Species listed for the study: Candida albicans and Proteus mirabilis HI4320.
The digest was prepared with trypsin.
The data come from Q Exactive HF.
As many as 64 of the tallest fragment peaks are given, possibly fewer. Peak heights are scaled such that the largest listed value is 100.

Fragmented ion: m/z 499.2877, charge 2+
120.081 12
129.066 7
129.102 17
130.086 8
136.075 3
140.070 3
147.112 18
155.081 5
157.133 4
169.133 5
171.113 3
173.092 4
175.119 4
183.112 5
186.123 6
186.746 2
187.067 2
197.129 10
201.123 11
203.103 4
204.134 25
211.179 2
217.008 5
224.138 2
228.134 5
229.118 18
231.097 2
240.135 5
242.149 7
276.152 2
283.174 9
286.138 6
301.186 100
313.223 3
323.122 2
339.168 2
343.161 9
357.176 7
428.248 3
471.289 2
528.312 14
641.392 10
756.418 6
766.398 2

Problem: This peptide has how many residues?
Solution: A total of 11 residues.

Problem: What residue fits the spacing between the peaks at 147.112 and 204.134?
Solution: For a gap of 57.022, the match is glycine (G), with residue mass 57.021.

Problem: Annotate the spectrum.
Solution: 129.066 b2+, 129.102 y1-H2O+, 130.086 y1-NH3+, 147.112 y1+, 155.081 int PG, 171.113 int LG, 186.123 y2-H2O+, 201.123 int LD-CO, 204.134 y2+, 224.138 b3-H2O+, 228.134 int LGG, 229.118 int LD, 242.149 b3+, 283.174 y3-H2O+, 286.138 int DLG, 301.186 y3+, 339.168 b4-H2O+, 343.161 int DLGG, 357.176 b4+, 471.289 y5+, 528.312 y6+, 641.392 y7+, 756.418 y8+

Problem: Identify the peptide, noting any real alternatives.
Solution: GALDLGGLPGK - confident, 99%

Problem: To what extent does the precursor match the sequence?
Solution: Since the calculated m/z is 499.2875, the error works out to +0.5 ppm.